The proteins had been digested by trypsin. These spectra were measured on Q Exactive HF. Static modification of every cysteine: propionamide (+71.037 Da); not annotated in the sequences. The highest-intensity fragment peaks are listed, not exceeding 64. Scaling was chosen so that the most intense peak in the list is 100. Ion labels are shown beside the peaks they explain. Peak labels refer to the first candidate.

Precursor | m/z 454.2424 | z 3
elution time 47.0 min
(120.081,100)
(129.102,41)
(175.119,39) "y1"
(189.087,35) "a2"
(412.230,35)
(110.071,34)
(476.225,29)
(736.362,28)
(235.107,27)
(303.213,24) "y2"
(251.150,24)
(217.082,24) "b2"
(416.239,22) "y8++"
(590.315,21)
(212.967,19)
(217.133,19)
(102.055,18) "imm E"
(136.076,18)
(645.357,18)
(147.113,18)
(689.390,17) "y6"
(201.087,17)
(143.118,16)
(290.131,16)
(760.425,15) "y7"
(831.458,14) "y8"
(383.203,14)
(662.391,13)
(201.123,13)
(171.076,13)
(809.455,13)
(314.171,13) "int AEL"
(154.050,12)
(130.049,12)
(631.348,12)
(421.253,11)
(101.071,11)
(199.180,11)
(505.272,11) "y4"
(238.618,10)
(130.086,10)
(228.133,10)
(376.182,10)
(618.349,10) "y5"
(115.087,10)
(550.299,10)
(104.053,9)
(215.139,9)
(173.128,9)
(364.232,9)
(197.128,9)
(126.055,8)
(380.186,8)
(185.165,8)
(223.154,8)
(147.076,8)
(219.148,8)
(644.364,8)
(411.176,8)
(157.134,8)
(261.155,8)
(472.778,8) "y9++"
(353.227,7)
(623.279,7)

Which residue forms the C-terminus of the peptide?
Residue: arginine (R).

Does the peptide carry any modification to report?
No, nothing to report.

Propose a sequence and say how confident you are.
SEAELAAALSDKR 0.99

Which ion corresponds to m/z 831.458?
The m/z 831.458 peak is y8, meaning the last 8 residues (AAALSDKR), charge 1+.

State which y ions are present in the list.
y1, y2, y4, y5, y6, y7, y8 and y9.